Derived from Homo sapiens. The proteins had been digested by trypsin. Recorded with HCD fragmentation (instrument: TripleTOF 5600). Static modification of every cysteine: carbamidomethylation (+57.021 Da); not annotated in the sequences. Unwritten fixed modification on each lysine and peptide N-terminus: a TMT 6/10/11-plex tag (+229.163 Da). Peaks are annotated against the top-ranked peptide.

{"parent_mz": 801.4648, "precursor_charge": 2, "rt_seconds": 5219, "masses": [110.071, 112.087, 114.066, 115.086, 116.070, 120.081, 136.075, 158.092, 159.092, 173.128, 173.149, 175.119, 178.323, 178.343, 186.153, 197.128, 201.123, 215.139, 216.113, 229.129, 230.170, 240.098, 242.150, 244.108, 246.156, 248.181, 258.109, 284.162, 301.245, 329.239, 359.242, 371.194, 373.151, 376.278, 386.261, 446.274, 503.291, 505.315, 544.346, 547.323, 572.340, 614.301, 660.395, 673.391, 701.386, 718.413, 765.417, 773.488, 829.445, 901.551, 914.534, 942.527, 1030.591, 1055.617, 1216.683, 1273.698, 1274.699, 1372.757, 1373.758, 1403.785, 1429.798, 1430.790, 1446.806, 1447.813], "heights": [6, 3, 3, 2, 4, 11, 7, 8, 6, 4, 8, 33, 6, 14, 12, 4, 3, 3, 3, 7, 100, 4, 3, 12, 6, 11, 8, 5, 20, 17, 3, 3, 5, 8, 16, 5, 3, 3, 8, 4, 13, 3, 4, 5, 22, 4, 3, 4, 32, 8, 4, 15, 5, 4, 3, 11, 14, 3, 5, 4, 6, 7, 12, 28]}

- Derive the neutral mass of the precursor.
  Taking the proton mass 1.00728 off the m/z and then multiplying by 2 gives 1600.915 Da.

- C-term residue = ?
  R, that is, arginine.

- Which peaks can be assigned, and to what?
  175.12 [y1 +R]; 246.16 [y2 +A]; 359.24 [y3 +I]; 446.27 [y4 +S]; 547.32 [y5 +T]; 660.40 [y6 +L]; 773.49 [y7 +L]; 901.55 [y8 +Q]; 1030.59 [y9 +E]; 1216.68 [y10 +W]; 1273.70 [y11 +G]; 329.24 [b1 +V]; 386.26 [b2 +G]; 572.34 [b3 +W]; 701.39 [b4 +E]; 829.45 [b5 +Q]; 942.53 [b6 +L]; 1055.62 [b7 +L]; 158.09 [y1-NH3]; 229.13 [y2-NH3]; 301.25 [a1]; 544.35 [a3]; 673.39 [a4]; 914.53 [a6]; 173.13 [internal SI-CO]; 197.13 [internal LT-H2O]; 201.12 [internal SI]; 215.14 [internal LT]; 216.11 [internal GW-CO]; 240.10 [internal EQ-H2O]; 242.15 [internal QL]; 244.11 [internal GW]; 258.11 [internal EQ]; 371.19 [internal EQL]; 373.15 [internal GWE]; 112.09 [Imm-R-NH3]; 159.09 [Imm-W]; 230.17 [cleaved tag]; 1274.70 [y11 isotope]

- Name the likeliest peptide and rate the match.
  {"VGWEQLLTSIAR": 0.99}